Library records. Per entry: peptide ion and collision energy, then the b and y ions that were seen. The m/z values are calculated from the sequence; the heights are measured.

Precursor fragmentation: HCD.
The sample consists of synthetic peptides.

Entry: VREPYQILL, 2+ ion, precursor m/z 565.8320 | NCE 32
132.102|6(y1+) 241.640|1(b4++) 245.186|23(y2+) 256.177|2(b2+) 323.171|4(b5++)
385.219|4(b3+) 387.201|32(b6++) 443.743|8(b7++) 482.272|6(b4+) 645.336|22(b5+)
773.394|100(b6+) 886.478|83(b7+) 999.562|11(b8+)

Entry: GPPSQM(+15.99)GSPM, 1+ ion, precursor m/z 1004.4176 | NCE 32
155.081|67(b2+) 247.111|91(y2+) 252.134|26(b3+) 334.143|10(y3+) 339.166|20(b4+)
467.225|58(b5+) 614.260|55(b6+) 671.282|37(b7+) 758.314|100(b8+) 850.343|28(y8+)
947.396|27(y9+)

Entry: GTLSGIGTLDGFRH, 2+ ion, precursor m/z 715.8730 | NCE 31
156.077|30(y1+) 159.076|7(b2+) 272.160|3(b3+) 312.178|5(y2+) 359.193|7(b4+)
416.214|15(b5+) 451.728|8(y8++) 459.246|3(y3+) 508.270|3(y9++) 516.268|35(y4+)
529.298|6(b6+) 536.780|11(y10++) 580.296|19(y11++) 631.295|20(y5+) 636.838|13(y12++)
687.362|2(y13++) 744.379|19(y6+) 845.426|18(y7+) 902.448|100(y8+) 1015.532|14(y9+)
1072.553|31(y10+) 1159.585|33(y11+) 1272.670|3(y12+) 1275.669|5(b13+)

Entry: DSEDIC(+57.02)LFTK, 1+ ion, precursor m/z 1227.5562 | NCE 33
147.113|17(y1+) 203.066|10(b2+) 248.160|28(y2+) 332.109|26(b3+) 395.229|54(y3+)
447.136|100(b4+) 508.313|43(y4+) 560.220|52(b5+) 668.344|66(y5+) 720.250|52(b6+)
781.428|24(y6+) 833.335|19(b7+) 896.455|12(y7+) 980.403|7(b8+) 1025.497|5(y8+)
1112.529|10(y9+)

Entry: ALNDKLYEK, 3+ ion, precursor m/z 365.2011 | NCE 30
147.113|94(y1+) 185.128|37(b2+) 276.155|42(y2+) 299.171|4(b3+) 340.703|15(y5++)
398.216|37(y6++) 439.219|82(y3+) 455.237|100(y7++) 511.779|33(y8++) 552.303|81(y4+)
680.398|55(y5+) 795.425|70(y6+) 909.468|28(y7+)

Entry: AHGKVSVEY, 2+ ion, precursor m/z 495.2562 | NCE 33
182.081|100(y1+) 209.103|87(b2+) 266.125|11(b3+) 311.124|7(y2+) 340.198|3(b7++)
394.220|9(b4+) 404.719|10(b8++) 459.738|33(y8++) 493.288|16(b5+) 497.224|4(y4+)
580.320|17(b6+) 679.389|18(b7+) 724.388|2(y6+) 781.409|36(y7+) 808.431|19(b8+)

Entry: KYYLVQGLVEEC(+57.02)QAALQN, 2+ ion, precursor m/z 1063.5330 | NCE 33
133.061|7(y1+) 261.119|100(y2+) 292.166|17(b2+) 374.203|37(y3+) 445.241|9(y4+)
455.229|27(b3+) 516.278|8(y5+) 532.811|2(b9++) 568.313|50(b4+) 597.332|9(b10++)
644.336|3(y6+) 661.853|11(b11++) 667.381|81(b5+) 741.869|4(b12++) 795.440|39(b6+)
805.898|8(b13++) 841.416|26(b14++) 852.461|16(b7+) 876.935|2(b15++) 965.545|50(b8+)
1064.614|52(b9+) 1193.656|20(b10+) 1322.699|13(b11+)

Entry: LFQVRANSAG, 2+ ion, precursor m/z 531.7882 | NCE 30
147.076|12(y2+) 234.108|5(y3+) 261.160|33(b2+) 389.218|14(b3+) 401.712|3(y8++)
415.238|6(b7++) 458.754|10(b8++) 475.246|3(y9++) 494.272|2(b9++) 575.290|18(y6+)
644.388|6(b5+) 674.358|40(y7+) 715.425|4(b6+) 802.417|100(y8+) 829.468|12(b7+)
916.500|17(b8+) 949.485|21(y9+)